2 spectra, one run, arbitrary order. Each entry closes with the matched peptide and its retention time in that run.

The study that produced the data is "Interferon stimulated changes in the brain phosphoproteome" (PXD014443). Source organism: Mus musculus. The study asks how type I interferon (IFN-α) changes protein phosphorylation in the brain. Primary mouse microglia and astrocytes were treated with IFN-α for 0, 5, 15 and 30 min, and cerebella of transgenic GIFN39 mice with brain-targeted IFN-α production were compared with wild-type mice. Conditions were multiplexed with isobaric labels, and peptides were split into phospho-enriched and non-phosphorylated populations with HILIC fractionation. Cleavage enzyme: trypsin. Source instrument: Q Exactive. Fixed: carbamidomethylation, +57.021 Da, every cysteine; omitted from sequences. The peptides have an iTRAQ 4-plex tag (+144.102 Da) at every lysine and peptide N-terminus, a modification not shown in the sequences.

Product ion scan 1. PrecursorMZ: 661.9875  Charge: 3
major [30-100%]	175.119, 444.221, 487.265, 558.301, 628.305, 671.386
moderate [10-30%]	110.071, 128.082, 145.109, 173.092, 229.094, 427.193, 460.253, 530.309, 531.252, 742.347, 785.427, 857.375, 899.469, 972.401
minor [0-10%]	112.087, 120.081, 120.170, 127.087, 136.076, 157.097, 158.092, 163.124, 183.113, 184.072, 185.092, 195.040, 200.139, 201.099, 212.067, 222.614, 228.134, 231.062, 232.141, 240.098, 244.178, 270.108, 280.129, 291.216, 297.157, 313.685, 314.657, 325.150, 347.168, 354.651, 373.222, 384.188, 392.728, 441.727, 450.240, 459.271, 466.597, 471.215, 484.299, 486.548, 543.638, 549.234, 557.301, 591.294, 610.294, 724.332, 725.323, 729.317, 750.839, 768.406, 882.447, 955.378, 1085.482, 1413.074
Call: VENALNNLDDNPSPGDR
Confidence: secure, 99%
Not ruled out: none close
Annotation: 112.087 -> immonium R-NH3, 145.109 -> tag ion, 157.097 -> int(PS-CO), 158.092 -> y1-NH3, 175.119 -> y1, 185.092 -> int(PS), 200.139 -> int(LN-CO), 201.099 -> int(NN-CO), 222.614 -> y4²⁺, 228.134 -> int(LN), 229.094 -> int(NN), 231.062 -> int(DD), 244.178 -> b1, 270.108 -> int(PGD), 314.657 -> y6²⁺, 347.168 -> y3, 373.222 -> b2, 427.193 -> y4-NH3, 444.221 -> y4, 459.271 -> a3, 487.265 -> b3, 530.309 -> a4, 531.252 -> y5, 558.301 -> b4, 610.294 -> y6-H2O, 628.305 -> y6, 671.386 -> b5, 724.332 -> y7-H2O, 725.323 -> y7-NH3, 742.347 -> y7, 768.406 -> b6-NH3, 785.427 -> b6, 857.375 -> y8, 882.447 -> b7-NH3, 899.469 -> b7, 955.378 -> y9-NH3, 972.401 -> y9, 1085.482 -> y10
tR = 95.9 min

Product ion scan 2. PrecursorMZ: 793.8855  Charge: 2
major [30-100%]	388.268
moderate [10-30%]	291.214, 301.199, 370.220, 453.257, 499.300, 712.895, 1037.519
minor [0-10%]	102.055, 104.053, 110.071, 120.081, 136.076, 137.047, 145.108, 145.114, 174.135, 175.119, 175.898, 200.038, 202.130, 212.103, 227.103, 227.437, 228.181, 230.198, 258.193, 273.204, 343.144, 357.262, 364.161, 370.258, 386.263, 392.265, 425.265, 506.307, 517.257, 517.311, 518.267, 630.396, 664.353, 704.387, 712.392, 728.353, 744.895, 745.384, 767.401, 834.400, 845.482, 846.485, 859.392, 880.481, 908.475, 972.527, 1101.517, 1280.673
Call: GVS(+79.97)M(+15.99)PNMLEPK
Confidence: secure, 99%
Not ruled out: none close
Annotation: 102.055 -> immonium E, 104.053 -> immonium M, 145.108 -> tag ion, 174.135 -> a1, 202.130 -> b1, 212.103 -> int(PN), 227.103 -> int(EP), 273.204 -> a2, 291.214 -> y1, 301.199 -> b2, 343.144 -> int(PNM), 370.220 -> b3-H3PO4, 370.258 -> y2-H2O, 388.268 -> y2, 499.300 -> y3-H2O, 517.257 -> b4-H3PO4, 517.311 -> y3, 630.396 -> y4, 728.353 -> b6-H3PO4, 744.895 -> precursor-H3PO4²⁺, 859.392 -> b7-H3PO4, 972.527 -> y7, 1101.517 -> b9-H3PO4
tR = 93.2 min